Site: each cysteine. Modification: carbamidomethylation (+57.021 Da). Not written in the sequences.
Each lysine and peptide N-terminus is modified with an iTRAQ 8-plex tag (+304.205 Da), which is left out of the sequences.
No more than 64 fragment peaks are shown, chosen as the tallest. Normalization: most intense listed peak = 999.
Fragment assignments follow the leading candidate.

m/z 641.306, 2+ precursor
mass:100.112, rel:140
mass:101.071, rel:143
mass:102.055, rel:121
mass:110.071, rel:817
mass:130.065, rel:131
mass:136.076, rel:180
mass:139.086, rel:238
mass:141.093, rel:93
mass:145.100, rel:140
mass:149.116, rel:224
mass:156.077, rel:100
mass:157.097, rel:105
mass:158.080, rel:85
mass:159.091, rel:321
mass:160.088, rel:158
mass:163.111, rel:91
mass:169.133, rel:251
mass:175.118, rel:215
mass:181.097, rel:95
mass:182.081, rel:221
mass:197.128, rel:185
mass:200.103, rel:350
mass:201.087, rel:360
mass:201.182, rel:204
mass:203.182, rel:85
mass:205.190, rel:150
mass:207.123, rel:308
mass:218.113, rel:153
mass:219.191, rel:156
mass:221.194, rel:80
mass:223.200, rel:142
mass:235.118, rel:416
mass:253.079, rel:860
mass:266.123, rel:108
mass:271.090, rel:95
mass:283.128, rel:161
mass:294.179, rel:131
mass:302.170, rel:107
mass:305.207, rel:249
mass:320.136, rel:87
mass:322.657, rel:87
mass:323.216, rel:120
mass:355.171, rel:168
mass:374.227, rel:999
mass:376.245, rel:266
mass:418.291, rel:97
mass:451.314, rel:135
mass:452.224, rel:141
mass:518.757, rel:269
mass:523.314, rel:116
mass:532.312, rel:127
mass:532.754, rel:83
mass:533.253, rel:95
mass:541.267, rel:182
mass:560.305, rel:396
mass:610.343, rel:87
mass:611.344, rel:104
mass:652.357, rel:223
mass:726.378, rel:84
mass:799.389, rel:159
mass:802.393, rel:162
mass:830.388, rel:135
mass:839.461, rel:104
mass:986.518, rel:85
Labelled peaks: {"y1 +Y": 182.081, "y2 +T": 283.128, "b1 +A": 376.245, "b2 +F": 523.314, "b3 +E": 652.357, "b4 +M(ox)": 799.389, "imm E": 102.055, "imm Y": 136.076}
Peptide call: AFEM(ox)AETY
Conf.: 0.65
Lower-ranked matches: other (0.35)

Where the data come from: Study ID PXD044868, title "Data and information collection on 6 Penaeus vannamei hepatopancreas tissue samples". The sample was prepared from Penaeus vannamei. Sample conditions: material: hepatopancreas; treatment: white spot syndrome virus infection; time: 12 h post infection. The digesting enzyme was trypsin. Measured on Q Exactive HF.